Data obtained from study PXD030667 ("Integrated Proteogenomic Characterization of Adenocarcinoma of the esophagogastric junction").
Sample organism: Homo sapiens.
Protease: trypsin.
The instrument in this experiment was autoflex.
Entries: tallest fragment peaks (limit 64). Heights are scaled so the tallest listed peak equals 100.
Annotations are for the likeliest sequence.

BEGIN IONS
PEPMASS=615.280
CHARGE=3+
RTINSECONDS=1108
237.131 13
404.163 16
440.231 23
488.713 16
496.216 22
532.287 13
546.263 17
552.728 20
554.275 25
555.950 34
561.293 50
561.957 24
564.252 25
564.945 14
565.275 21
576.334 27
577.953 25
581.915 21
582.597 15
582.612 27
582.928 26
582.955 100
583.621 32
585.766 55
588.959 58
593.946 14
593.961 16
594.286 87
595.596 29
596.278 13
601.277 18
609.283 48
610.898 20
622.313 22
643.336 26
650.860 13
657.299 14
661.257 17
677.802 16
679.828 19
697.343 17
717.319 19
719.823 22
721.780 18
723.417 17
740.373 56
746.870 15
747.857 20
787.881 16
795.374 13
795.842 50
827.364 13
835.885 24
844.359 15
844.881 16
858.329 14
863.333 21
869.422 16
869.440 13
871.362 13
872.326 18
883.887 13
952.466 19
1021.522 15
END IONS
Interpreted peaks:
237.131	b(2)-NH3
546.263	y(4)
552.728	b(9)++
576.334	b(5)-H3PO4
582.612	prec-H3PO4+++
585.766	y(10)++
593.946	prec-CH4SO+++
609.283	prec-H2O+++
643.336	y(5)
657.299	b(5)-NH3
740.373	y(6)
746.870	y(13)-H3PO4++
795.374	y(14)-H3PO4++
795.842	y(13)++
844.359	y(14)++
869.422	y(7)
Putative peptide: RPPRS(+79.97)PGM(+15.99)EPPFSHR 90%
Modifications: phosphorylation on S5 and oxidation on M8
Molecular formula: C76H119N26O24PS
Explained intensity: 27%
Bond coverage: 7 of 14
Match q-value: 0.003
Taxon: Homo sapiens
Order taken from the database: P3-S5, P6-M8, F12-R15